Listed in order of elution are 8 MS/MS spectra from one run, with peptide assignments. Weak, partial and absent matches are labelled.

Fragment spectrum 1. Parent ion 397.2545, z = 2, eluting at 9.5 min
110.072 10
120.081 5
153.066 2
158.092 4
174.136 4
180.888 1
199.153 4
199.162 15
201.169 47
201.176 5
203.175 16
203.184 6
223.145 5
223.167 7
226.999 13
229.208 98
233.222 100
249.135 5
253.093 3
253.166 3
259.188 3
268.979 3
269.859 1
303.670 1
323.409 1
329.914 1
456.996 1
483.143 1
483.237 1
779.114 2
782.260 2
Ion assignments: nothing assigned
First choice: no peptide assigned

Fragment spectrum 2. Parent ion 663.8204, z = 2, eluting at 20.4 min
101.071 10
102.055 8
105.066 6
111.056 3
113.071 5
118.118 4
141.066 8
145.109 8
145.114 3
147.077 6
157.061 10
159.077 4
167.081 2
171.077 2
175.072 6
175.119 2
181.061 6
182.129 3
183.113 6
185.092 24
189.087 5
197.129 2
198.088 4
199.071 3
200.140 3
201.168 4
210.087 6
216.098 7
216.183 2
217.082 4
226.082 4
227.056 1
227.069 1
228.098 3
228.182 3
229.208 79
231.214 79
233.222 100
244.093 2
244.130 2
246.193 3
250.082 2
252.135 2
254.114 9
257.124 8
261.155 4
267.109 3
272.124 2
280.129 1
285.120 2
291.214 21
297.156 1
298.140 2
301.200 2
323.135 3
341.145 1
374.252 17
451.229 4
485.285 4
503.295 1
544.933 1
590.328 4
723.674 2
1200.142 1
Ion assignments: y1 +K(itraq4) = 291.214; b2 +(ac)-AA = 185.092; b3 +S = 272.124; y2-CH4SO = 374.252; y3-CH4SO = 503.295; y4-CH4SO = 590.328; b2-H2O = 167.081; b3-H2O = 254.114; b4-H2O = 341.145; a3 = 244.130; immonium Q = 101.071; immonium E = 102.055; tag ion = 145.109
First choice: (ac)-AASSSQVSEM(ox)K(itraq4) 90%

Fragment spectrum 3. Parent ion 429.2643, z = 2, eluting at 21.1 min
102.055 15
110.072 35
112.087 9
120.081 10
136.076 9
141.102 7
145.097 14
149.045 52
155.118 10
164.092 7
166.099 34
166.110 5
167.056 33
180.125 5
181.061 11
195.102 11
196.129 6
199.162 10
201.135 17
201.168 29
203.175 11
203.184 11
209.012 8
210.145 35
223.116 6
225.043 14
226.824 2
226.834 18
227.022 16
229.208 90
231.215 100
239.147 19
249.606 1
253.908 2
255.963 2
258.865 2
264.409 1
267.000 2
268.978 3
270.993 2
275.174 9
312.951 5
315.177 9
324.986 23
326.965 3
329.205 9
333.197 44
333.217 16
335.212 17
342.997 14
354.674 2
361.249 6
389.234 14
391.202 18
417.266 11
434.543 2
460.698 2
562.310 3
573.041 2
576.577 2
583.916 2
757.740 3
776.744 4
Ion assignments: nothing assigned
First choice: none found

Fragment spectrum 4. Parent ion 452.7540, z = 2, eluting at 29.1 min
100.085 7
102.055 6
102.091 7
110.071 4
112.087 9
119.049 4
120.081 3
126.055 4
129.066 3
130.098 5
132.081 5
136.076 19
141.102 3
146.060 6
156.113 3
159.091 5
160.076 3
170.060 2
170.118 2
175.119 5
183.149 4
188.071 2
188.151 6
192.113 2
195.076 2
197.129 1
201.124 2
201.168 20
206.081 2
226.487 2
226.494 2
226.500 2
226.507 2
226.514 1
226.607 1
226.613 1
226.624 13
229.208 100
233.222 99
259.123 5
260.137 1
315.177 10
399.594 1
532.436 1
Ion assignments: nothing assigned
First choice: no reliable match

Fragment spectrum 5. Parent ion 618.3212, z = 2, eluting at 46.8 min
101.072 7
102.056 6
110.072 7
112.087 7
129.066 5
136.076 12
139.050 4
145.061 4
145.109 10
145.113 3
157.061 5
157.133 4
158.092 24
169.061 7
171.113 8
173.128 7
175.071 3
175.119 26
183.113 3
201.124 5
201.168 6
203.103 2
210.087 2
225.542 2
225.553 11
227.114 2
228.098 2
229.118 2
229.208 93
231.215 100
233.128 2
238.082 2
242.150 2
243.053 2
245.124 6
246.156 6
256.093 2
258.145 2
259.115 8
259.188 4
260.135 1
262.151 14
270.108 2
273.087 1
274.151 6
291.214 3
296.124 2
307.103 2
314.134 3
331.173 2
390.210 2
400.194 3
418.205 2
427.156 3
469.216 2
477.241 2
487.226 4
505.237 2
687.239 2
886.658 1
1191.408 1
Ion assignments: y1 +R = 175.119; y2 +S = 262.151; b1 +(itraq4)-E = 274.151; b2 +G = 331.173; b3 +S = 418.205; b4 +S = 505.237; y1-NH3 = 158.092; y2-NH3 = 245.124; b3-H2O = 400.194; b4-H2O = 487.226; a1 = 246.156; a3 = 390.210; a4 = 477.241; int. IGA = 242.150; int. SIG = 258.145; immonium E = 102.056; immonium R-NH3 = 112.087; tag ion = 145.109
First choice: (itraq4)-EGSSIGAIDSR 80%

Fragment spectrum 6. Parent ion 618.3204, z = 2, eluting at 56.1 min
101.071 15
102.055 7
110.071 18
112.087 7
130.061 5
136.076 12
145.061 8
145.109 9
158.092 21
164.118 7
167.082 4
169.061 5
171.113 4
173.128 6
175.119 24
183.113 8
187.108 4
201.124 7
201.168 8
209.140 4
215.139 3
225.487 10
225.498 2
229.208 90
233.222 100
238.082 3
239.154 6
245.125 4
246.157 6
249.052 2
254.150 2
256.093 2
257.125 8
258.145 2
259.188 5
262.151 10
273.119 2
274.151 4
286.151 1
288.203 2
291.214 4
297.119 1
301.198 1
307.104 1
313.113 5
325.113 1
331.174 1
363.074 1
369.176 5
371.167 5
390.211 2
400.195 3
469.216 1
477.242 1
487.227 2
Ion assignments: y1 +R = 175.119; y2 +S = 262.151; b1 +(itraq4)-E = 274.151; b2 +G = 331.174; y1-NH3 = 158.092; y2-NH3 = 245.125; b3-H2O = 400.195; b4-H2O = 487.227; a1 = 246.157; a3 = 390.211; immonium E = 102.055; immonium R-NH3 = 112.087; tag ion = 145.109
First choice: (itraq4)-EGSSIGAIDSR 55%

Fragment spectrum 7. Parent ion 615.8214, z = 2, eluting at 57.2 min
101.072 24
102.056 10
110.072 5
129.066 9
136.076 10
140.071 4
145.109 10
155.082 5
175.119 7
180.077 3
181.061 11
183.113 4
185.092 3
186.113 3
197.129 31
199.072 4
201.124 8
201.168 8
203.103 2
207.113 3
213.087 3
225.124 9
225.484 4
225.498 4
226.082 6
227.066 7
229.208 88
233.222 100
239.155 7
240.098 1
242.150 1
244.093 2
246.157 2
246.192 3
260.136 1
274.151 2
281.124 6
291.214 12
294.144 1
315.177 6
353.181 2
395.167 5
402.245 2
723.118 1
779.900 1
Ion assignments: nothing assigned
First choice: no reliable match

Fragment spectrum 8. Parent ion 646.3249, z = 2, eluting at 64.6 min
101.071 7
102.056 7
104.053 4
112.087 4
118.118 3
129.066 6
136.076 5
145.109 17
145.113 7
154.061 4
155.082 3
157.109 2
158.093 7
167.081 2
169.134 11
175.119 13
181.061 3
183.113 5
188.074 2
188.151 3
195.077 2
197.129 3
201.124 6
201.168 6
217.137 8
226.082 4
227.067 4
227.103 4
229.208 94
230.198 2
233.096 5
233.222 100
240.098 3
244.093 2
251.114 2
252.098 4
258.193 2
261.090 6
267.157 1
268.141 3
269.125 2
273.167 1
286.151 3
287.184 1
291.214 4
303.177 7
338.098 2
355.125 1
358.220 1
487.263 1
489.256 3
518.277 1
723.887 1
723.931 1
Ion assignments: y1 +R = 175.119; y2 +Q = 303.177; b1 +(itraq4)-L = 258.193; b3 +ME = 518.277; y1-H2O = 157.109; y1-NH3 = 158.093; y2-NH3 = 286.151; a1 = 230.198; immonium Q = 101.071; immonium E = 102.056; immonium M = 104.053; immonium R-NH3 = 112.087; tag ion = 145.109
First choice: (itraq4)-LMEVEQDQR 40%

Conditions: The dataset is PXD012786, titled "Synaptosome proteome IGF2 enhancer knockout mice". The sample under study is from Mus musculus. Recorded for this sample: strain: 129S1 background; material: striatal synaptosomes; itraq channels: wild type and Igf2 enhancer knockout striatum pools. Enzymatic digestion was performed using trypsin. The mass spectrometer used for acquisition was Q Exactive.